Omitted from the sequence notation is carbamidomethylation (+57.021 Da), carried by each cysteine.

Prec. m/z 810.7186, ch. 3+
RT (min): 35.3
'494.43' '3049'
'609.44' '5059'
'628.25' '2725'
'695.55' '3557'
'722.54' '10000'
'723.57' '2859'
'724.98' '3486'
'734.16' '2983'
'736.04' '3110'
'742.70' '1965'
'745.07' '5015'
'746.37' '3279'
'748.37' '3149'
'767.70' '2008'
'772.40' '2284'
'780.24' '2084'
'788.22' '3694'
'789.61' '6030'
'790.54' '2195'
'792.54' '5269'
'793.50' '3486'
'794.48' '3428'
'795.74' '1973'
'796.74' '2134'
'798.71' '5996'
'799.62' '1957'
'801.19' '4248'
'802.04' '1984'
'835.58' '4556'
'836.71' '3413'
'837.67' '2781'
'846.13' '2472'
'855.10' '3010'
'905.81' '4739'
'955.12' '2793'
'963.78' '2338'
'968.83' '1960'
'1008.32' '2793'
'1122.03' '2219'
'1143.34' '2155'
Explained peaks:
y4 494.43
y5 609.44
y6 722.54
y7 835.58
y8 963.78
y15^2 905.81
y16^2 955.12
y19^2 1122.03
y19^3 748.37
b14^2 798.71
b15^2 855.10
b17^2 968.83
b15-H2O^2 846.13
y6+i 723.57
Putative IDs: {"GMMTTVHSYTNDQ(deam)QILDLPHK": "toss-up, 45%", "GMMTTVHSYTN(deam)DQQILDLPHK": "toss-up, 40%", "GMMTTVHSYTNDQQ(deam)ILDLPHK": "long shot, 10%"}
Too few site-determining ions to place the modification firmly.
Protein match: Glyceraldehyde-3-phosphate dehydrogenase 1 (gapA, P09124) | Protein positions: 173-193 | Neutral mass: 2429.134 Da

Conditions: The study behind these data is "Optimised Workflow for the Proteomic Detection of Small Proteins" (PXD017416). Sampled organism(s): Bacillus subtilis subsp. subtilis str. 168. Conditions of this sample: strain: 168 trp+; material: cells (intracellular proteins); extract: Arg-C digest; method: LTQ Orbitrap Elite, CID. Acquired with CID fragmentation. Expect fragment mass errors of up to 0.5 m/z.